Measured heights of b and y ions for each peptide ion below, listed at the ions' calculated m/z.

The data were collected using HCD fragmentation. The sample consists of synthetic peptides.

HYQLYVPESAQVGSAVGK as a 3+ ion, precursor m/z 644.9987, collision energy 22
147.113; 9 (y1)
204.134; 92 (y2)
271.640; 2 (b4²⁺)
301.130; 12 (b2)
303.203; 21 (y3)
309.184; 5 (y7²⁺)
353.171; 89 (b5²⁺)
373.214; 34 (y8²⁺)
374.240; 13 (y4)
402.706; 41 (b6²⁺)
408.732; 15 (y9²⁺)
429.188; 16 (b3)
451.232; 15 (b7²⁺)
452.248; 21 (y10²⁺)
461.272; 28 (y5)
515.753; 16 (b8²⁺)
518.293; 292 (y6)
542.272; 90 (b4)
559.269; 28 (b9²⁺)
565.296; 1000 (y12²⁺)
594.788; 17 (b10²⁺)
614.830; 49 (y13²⁺)
617.362; 159 (y7)
658.817; 32 (b11²⁺)
705.336; 246 (b5)
708.351; 73 (b12²⁺)
736.862; 12 (b13²⁺)
745.420; 126 (y8)
780.378; 6 (b14²⁺)
804.404; 677 (b6)
815.897; 7 (b15²⁺)
816.457; 51 (y9)
865.431; 16 (b16²⁺)
903.489; 76 (y10)
1030.499; 39 (b8)
1032.532; 30 (y11)
1117.531; 14 (b9)
1129.585; 157 (y12)
1188.568; 20 (b10)
1228.653; 4 (y13)
1316.627; 14 (b11)

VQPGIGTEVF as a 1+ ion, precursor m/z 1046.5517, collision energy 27
166.086; 1 (y1)
228.134; 44 (b2)
265.155; 4 (y2)
325.187; 29 (b3)
382.208; 15 (b4)
394.197; 2 (y3)
495.293; 36 (b5)
653.362; 21 (b7)
665.350; 18 (y6)
722.372; 8 (y7)
782.404; 45 (b8)
819.425; 1000 (y8)
881.473; 53 (b9)
947.483; 7 (y9)

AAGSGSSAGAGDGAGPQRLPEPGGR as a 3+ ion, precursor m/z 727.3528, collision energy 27
143.081; 179 (b2)
175.119; 21 (y1)
200.103; 105 (b3)
232.140; 10 (y2)
287.135; 102 (b4)
344.156; 53 (b5)
386.215; 156 (y4)
431.188; 41 (b6)
518.221; 39 (b7)
553.807; 19 (y10²⁺)
582.318; 79 (y11²⁺)
589.258; 47 (b8)
612.310; 70 (y6)
617.836; 20 (y12²⁺)
646.347; 421 (y13²⁺)
703.860; 53 (y14²⁺)
717.316; 24 (b10)
725.394; 16 (y7)
732.371; 448 (y15²⁺)
767.890; 177 (y16²⁺)
784.874; 11 (b19²⁺)
796.400; 1000 (y17²⁺)
831.919; 592 (y18²⁺)
875.435; 501 (y19²⁺)
918.951; 260 (y20²⁺)
947.462; 379 (y21²⁺)
990.978; 100 (y22²⁺)
1019.488; 298 (y23²⁺)
1055.007; 14 (y24²⁺)

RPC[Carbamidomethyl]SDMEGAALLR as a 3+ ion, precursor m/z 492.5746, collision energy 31
175.119; 268 (y1)
236.666; 31 (y4²⁺)
254.161; 27 (b2)
288.203; 200 (y2)
308.629; 34 (b5²⁺)
374.149; 21 (b6²⁺)
401.287; 266 (y3)
414.192; 29 (b3)
438.671; 38 (b7²⁺)
467.181; 77 (b8²⁺)
472.324; 648 (y4)
501.224; 28 (b4)
502.700; 27 (b9²⁺)
543.361; 152 (y5)
600.383; 926 (y6)
616.251; 1000 (b5)
729.425; 225 (y7)
747.291; 491 (b6)
876.334; 101 (b7)
933.355; 219 (b8)
1004.392; 35 (b9)

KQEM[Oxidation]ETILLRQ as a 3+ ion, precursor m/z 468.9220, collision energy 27
147.076; 59 (y1)
208.634; 11 (y3²⁺)
257.161; 18 (b2)
265.176; 125 (y4²⁺)
267.123; 20 (b4²⁺)
303.178; 98 (y2)
321.719; 35 (y5²⁺)
331.644; 40 (b5²⁺)
372.242; 4 (y6²⁺)
382.168; 181 (b6²⁺)
386.203; 35 (b3)
416.262; 524 (y3)
438.710; 7 (b7²⁺)
529.346; 1000 (y4)
533.239; 59 (b4)
629.845; 42 (b10²⁺)
642.430; 304 (y5)
662.281; 117 (b5)
743.477; 45 (y6)
763.329; 224 (b6)
872.520; 6 (y7)
876.413; 119 (b7)
989.497; 14 (b8)

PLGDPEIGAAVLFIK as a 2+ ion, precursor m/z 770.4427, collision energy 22
147.113; 81 (y1)
211.144; 168 (b2)
260.197; 57 (y2)
268.166; 50 (b3)
383.193; 1000 (b4)
407.265; 47 (y3)
520.349; 49 (y4)
579.350; 134 (y11²⁺)
609.288; 68 (b6)
665.374; 35 (y13²⁺)
721.916; 69 (y14²⁺)
722.372; 153 (b7)
818.513; 170 (y8)
850.430; 52 (b9)
931.598; 46 (y9)
1020.536; 64 (b11)
1133.620; 46 (b12)
1157.693; 731 (y11)
1280.688; 62 (b13)
1329.741; 219 (y13)

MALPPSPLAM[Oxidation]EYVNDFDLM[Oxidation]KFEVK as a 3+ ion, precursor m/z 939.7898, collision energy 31
147.113; 215 (y1)
203.085; 1000 (b2)
246.181; 295 (y2)
316.169; 338 (b3)
455.757; 100 (y7²⁺)
522.292; 211 (y4)
586.805; 154 (y9²⁺)
650.387; 173 (y5)
701.340; 122 (y11²⁺)
797.423; 153 (y6)
970.444; 78 (y15²⁺)
1025.516; 203 (b10)
1025.534; 203 (y8)
1111.031; 128 (y18²⁺)
1172.602; 149 (y9)
1203.074; 290 (y20²⁺)
1251.600; 484 (y21²⁺)
1287.629; 113 (y10)
1401.672; 209 (y11)

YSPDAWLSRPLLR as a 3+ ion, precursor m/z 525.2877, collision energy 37
175.119; 209 (y1)
249.674; 6 (y4²⁺)
251.103; 97 (b2)
288.203; 12 (y2)
327.724; 8 (y5²⁺)
371.240; 40 (y6²⁺)
427.782; 85 (y7²⁺)
498.340; 128 (y4)
520.822; 173 (y8²⁺)
556.340; 1000 (y9²⁺)
613.854; 782 (y10²⁺)
662.380; 864 (y11²⁺)
705.896; 220 (y12²⁺)
741.473; 15 (y6)
854.557; 17 (y7)
1040.636; 7 (y8)

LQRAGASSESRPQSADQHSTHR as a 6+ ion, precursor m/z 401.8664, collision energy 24
175.119; 67 (y1)
242.150; 24 (b2)
250.632; 33 (y4²⁺)
255.797; 67 (y6³⁺)
299.177; 29 (b6²⁺)
319.162; 146 (y5²⁺)
342.693; 103 (b7²⁺)
346.829; 42 (y9³⁺)
381.867; 56 (b11³⁺)
383.191; 147 (y6²⁺)
386.209; 95 (b8²⁺)
413.226; 98 (y3)
414.218; 29 (b12³⁺)
421.866; 81 (y11³⁺)
440.705; 495 (y7²⁺)
450.730; 28 (b9²⁺)
456.904; 81 (b13³⁺)
473.899; 69 (y12³⁺)
476.223; 171 (y8²⁺)
485.915; 54 (b14³⁺)
494.246; 27 (b10²⁺)
500.258; 170 (y4)
502.910; 1000 (y13³⁺)
519.739; 185 (y9²⁺)
526.310; 35 (b5)
545.924; 370 (y14³⁺)
572.297; 49 (b11²⁺)
574.935; 217 (y15³⁺)
597.347; 110 (b6)
603.946; 32 (y16³⁺)
637.316; 84 (y5)
684.379; 79 (b7)
684.853; 38 (b13²⁺)

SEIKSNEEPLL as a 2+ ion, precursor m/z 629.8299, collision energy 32
132.102; 115 (y1)
217.082; 461 (b2)
245.186; 169 (y2)
330.166; 96 (b3)
330.172; 96 (b6²⁺)
342.239; 728 (y3)
394.693; 65 (b7²⁺)
458.261; 25 (b4)
459.214; 195 (b8²⁺)
507.741; 163 (b9²⁺)
545.293; 38 (b5)
564.283; 14 (b10²⁺)
659.336; 52 (b6)
788.378; 255 (b7)
917.421; 1000 (b8)
929.494; 94 (y8)
1014.474; 20 (b9)
1042.578; 78 (y9)
1127.558; 97 (b10)

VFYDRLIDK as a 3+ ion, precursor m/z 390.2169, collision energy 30
147.113; 679 (y1)
247.144; 82 (b2)
262.140; 579 (y2)
322.708; 124 (y5²⁺)
341.171; 83 (b5²⁺)
375.224; 75 (y3)
380.222; 114 (y6²⁺)
461.753; 1000 (y7²⁺)
488.308; 31 (y4)
535.287; 813 (y8²⁺)
644.409; 116 (y5)
681.336; 195 (b5)
759.436; 403 (y6)
794.420; 159 (b6)
922.499; 292 (y7)

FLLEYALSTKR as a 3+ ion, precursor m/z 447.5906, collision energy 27
175.119; 47 (y1)
246.150; 18 (y4²⁺)
261.160; 240 (b2)
302.692; 40 (y5²⁺)
303.214; 9 (y2)
338.211; 47 (y6²⁺)
374.244; 9 (b3)
404.262; 50 (y3)
419.743; 371 (y7²⁺)
484.264; 257 (y8²⁺)
491.294; 307 (y4)
503.286; 10 (b4)
540.806; 1000 (y9²⁺)
597.348; 232 (y10²⁺)
604.378; 247 (y5)
666.350; 9 (b5)
675.415; 253 (y6)
737.387; 8 (b6)
838.478; 397 (y7)
967.521; 119 (y8)
1080.605; 7 (y9)